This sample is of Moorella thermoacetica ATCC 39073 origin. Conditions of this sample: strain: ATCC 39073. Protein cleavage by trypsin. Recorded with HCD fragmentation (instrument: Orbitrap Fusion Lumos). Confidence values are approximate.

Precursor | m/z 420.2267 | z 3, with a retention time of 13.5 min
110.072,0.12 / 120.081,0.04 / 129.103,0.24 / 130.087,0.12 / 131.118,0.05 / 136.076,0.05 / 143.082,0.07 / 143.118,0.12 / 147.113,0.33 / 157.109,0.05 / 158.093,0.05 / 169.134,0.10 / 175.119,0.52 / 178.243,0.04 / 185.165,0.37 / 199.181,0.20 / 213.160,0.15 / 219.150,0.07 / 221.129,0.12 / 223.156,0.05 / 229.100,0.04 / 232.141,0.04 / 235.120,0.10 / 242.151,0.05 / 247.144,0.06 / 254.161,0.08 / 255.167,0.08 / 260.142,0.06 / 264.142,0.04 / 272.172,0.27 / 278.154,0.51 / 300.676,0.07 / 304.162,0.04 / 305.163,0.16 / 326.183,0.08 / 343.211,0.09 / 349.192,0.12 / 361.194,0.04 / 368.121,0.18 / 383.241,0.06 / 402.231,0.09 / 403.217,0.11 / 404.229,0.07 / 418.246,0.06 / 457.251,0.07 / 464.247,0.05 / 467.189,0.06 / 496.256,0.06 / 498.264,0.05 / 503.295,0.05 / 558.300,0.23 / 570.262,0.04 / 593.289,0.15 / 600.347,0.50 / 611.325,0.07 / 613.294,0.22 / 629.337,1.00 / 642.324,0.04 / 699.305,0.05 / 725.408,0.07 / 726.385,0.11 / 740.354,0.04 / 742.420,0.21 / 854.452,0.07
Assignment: GIPHEVAHGSVR
Probability: 99%
Not ruled out: none found
PTMs: none | Chemical formula: C54H87N19O16 | Share of listed intensity explained: 22% | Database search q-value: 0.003 | Cleavage: one end was not made by the enzyme | Order not fixed by the main ion series: G1-P3, V6-A7, G9-V11
Peak assignments:
y1 175.119
y5++ 278.154
y6-NH3++ 305.163
a2 143.118
immonium H 110.072
y3-H2O 343.211
y8 854.452
y7 725.408
y4 418.246
y9++ 496.256
y1-H2O 157.109
y1-NH3 158.093